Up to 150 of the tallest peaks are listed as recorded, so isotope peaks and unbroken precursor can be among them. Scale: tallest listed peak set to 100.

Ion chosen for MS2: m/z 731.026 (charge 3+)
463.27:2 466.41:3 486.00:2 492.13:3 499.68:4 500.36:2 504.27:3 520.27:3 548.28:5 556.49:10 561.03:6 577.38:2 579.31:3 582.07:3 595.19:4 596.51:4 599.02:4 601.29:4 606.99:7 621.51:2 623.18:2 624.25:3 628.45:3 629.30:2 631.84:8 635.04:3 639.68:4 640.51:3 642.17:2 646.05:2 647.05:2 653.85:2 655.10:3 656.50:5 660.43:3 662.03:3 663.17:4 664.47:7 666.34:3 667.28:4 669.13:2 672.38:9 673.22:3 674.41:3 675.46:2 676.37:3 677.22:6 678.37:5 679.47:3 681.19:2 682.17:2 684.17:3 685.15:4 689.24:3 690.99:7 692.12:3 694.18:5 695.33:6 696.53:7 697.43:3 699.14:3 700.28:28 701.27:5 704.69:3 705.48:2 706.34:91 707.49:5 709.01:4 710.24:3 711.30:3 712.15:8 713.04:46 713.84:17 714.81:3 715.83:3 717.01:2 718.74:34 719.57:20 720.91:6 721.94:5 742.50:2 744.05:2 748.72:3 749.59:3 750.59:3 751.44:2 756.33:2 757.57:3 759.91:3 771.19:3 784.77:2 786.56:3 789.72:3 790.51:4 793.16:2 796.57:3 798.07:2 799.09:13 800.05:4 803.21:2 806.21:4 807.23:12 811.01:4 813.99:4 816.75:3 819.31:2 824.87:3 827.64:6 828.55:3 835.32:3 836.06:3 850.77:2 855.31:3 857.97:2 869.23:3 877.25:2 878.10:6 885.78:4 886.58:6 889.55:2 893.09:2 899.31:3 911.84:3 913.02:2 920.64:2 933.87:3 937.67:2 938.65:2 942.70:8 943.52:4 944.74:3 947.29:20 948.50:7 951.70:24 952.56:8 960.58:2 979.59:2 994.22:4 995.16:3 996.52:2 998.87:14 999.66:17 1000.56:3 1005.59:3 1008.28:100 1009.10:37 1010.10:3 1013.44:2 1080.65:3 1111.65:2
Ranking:
1) ASHSILMELLTDEGVGTM[+15.9949]ITG: uncertain
2) ASHSILM[+15.9949]ELLTDEGVGTMITG: uncertain
Source protein: acetylglutamate kinase (CHLRE_01g015000v5, A8HPI1) | Residues: 320-340 | Organism: Chlamydomonas reinhardtii | Precursor neutral mass: 2190.056 Da
Marked peaks, taking the likeliest candidate: 799.09 [b15²⁺] | 942.70 [b18-H2O²⁺] | 951.70 [b18²⁺] | 998.87 [b19-H2O²⁺] | 1008.28 [b19²⁺]

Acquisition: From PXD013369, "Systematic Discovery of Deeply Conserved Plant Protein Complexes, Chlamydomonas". Sample organism: Chlamydomonas reinhardtii. Conditions of this sample: run type: fraction series; strain: UTEX 2337 (cell wall-less); material: whole cells; extract: nuclear extract (CelLytic PN kit); method: size exclusion fractionation (BioSep-SEC-s4000), Orbitrap Fusion; fraction: 27. The digestion used trypsin. Low-resolution MS/MS; allow 0.5 m/z on fragment masses.